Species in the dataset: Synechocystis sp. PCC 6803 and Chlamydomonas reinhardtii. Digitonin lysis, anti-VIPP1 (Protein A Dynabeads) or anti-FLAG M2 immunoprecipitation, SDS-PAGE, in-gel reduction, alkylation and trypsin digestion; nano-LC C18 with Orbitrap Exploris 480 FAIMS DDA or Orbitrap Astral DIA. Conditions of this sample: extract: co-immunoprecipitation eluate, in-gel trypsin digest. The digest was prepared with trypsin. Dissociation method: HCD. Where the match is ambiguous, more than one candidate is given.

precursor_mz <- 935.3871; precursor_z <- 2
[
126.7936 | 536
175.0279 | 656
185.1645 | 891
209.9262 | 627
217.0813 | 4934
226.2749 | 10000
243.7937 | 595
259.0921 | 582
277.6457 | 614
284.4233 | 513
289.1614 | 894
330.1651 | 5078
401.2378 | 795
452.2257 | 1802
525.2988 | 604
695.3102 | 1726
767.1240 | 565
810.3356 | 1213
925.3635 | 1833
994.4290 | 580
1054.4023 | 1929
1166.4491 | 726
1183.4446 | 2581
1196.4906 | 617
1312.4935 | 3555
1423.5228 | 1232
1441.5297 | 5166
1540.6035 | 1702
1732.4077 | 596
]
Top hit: SELVEEEEDDQDYGGR
Reliability: 0.99
PTMs: none
Monoisotopic mass: 1868.7548 Da
Error: +2.6 ppm
Intensity explained: 64%
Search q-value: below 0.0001
From protein: Uncharacterized protein (CHLRE_12g494100v5, A0A2K3D1T9)
Position in protein: 33-48
Protein's organism: Chlamydomonas reinhardtii
Order not shown by the fragments: S1-E2, Q11-D12, G14-R16
Peak assignments: 217.0813: b2, 259.0921: int EE, 289.1614: y3, 330.1651: b3, 452.2257: y4, 695.3102: y6, 810.3356: y7, 925.3635: y8, 1054.4023: y9, 1183.4446: y10, 1312.4935: y11, 1423.5228: y12-H2O, 1441.5297: y12, 1540.6035: y13